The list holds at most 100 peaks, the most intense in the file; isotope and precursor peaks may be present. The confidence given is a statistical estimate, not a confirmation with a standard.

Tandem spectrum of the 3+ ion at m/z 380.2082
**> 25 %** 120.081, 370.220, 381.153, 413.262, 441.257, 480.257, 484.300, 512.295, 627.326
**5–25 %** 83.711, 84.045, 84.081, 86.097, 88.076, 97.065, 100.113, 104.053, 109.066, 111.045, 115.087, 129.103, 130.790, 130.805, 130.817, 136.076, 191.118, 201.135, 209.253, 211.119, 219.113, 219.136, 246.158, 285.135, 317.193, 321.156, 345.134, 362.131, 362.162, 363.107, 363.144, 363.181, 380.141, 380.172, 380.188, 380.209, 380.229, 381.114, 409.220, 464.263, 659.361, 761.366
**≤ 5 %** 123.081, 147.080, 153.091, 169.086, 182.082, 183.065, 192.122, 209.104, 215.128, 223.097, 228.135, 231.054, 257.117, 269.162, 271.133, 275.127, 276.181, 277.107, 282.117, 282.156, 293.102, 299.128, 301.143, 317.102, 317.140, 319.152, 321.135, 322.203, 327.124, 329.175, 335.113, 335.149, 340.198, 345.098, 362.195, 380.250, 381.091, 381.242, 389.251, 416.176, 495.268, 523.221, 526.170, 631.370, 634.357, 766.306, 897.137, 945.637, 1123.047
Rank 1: RVNAAFAARY
Posterior probability: 0.99
Formula: C51H79N17O13 | Precursor error: -1.4 ppm | Backbone bonds with an ion: 6 of 9 | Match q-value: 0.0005 | Protein match: Protein KRI1 homolog (KRI1, Q8N9T8) | Location: 11-20 | Protein's organism: Homo sapiens
Ion assignments:
120.081 b2-NH3++
136.076 imm Y
182.082 y1
191.118 AF-CO internal
192.122 AF-CO internal 13C
219.113 AF internal
321.156 y2-NH3
370.220 b3
380.209 precursor+++
409.220 y3
413.262 a4
441.257 b4
480.257 y4
484.300 a5
495.268 b5-NH3
512.295 b5
627.326 y5
631.370 a6
659.361 b6

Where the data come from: The material is from Homo sapiens. Experimental condition: material: leukemic blasts; clinical group: acute myeloid leukemia; extract: MHC class I peptides. Protease treatment was omitted before the peptides were measured. What were the spectra measured on? Q Exactive HF.